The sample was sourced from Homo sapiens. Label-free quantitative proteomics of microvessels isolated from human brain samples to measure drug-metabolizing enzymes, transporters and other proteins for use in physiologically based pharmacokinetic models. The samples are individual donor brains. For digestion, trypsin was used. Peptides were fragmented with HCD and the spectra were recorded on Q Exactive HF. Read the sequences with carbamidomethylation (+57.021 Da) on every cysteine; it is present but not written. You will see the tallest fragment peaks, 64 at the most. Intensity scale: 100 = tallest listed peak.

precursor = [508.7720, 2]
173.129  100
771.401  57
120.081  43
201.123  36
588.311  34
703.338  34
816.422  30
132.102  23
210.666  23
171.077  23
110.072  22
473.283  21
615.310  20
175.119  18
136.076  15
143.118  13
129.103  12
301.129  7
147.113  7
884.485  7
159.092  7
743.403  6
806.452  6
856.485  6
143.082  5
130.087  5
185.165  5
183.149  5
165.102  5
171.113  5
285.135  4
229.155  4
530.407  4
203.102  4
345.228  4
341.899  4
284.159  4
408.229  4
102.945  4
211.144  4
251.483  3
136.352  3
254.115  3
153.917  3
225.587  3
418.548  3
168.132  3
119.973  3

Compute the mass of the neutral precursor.
Take the m/z, subtract 1.00728, multiply what remains by 2, and you get 1015.529 Da.

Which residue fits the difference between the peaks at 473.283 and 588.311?
The interval measures 115.028 and matches aspartate (D), residue mass 115.027.

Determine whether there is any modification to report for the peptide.
No reportable modification.

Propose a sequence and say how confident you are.
SLLDDANLR
Match probability: 95%

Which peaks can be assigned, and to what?
* 175.12 = y1
* 473.28 = y4
* 588.31 = y5
* 703.34 = y6
* 816.42 = y7
* 201.12 = b2
* 173.13 = a2

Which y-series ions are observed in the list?
y1, y4, y5, y6 and y7.

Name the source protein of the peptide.
Protein Hook homolog 3 (HOOK3, Q86VS8), residues 494 to 502.